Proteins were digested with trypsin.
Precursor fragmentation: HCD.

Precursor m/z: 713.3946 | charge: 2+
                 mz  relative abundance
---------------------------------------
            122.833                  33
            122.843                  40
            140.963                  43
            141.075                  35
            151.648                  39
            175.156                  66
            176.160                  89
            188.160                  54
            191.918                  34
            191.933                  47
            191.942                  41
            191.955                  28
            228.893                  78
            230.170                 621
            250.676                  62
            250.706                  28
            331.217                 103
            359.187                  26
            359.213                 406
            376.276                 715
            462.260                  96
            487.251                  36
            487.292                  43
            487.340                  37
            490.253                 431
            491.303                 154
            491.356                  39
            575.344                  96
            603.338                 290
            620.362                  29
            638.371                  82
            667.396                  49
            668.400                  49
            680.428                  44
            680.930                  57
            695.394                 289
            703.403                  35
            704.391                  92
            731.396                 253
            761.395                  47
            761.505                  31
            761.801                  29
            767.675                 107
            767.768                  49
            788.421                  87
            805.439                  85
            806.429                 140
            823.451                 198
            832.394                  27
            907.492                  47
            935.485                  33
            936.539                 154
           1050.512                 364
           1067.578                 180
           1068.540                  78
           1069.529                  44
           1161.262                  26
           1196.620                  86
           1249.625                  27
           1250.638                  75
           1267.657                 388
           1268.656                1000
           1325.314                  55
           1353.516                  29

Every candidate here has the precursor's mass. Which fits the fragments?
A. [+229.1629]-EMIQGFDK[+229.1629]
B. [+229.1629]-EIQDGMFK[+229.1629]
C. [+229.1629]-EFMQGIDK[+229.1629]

(A)
Series b and y, matched ions: 14 for A, 4 for B and 6 for C.

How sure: 99%
Assigned peaks:
m/z 230.170: intact tag
m/z 331.217: a1
m/z 359.213: b1
m/z 376.276: y1
m/z 462.260: a2
m/z 490.253: b2
m/z 491.303: y2
m/z 575.344: a3
m/z 603.338: b3
m/z 620.362: y3-H2O
m/z 638.371: y3
m/z 695.394: y4
m/z 703.403: a4
m/z 704.391: parent-H2O 2+
m/z 731.396: b4
m/z 788.421: b5
m/z 805.439: y5-H2O
m/z 806.429: y5-NH3
m/z 823.451: y5
m/z 907.492: a6
m/z 935.485: b6
m/z 936.539: y6
m/z 1050.512: b7
m/z 1067.578: y7